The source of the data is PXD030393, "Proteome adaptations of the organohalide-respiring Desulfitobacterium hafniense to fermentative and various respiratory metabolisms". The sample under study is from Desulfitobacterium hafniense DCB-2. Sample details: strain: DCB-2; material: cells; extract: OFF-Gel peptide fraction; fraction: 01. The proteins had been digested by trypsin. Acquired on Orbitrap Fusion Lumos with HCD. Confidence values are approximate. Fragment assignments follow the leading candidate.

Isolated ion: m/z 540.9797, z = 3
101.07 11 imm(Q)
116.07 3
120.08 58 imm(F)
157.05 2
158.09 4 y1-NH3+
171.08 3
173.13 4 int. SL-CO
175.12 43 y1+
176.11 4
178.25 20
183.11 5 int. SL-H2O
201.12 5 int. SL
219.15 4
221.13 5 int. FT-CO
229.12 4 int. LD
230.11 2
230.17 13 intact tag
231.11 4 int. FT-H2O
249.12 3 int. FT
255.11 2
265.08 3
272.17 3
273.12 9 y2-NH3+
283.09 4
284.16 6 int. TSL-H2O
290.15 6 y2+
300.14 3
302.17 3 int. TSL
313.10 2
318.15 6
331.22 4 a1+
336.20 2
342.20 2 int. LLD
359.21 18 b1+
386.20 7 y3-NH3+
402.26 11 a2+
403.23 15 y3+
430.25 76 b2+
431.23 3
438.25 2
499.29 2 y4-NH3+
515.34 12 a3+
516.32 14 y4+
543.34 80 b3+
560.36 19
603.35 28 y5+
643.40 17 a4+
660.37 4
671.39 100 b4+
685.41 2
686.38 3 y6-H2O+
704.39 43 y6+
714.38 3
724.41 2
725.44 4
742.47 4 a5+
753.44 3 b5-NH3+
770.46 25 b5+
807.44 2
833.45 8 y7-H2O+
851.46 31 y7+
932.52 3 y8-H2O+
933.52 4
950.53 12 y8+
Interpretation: [TMT6plex]-EALQVFTSLLDR (confidence 0.99)
Modifications: a TMT 6/10/11-plex tag on the N-terminus; Elemental formula: C70[13C]4H122N17[15N]O22; Theoretical neutral mass: 1619.9086 Da; Intensity explained: 87%; Cleavages seen: 11 of 11; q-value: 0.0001; Protein: Oligopeptidase F (Dhaf_3050, B8G012); Protein's organism: Desulfitobacterium hafniense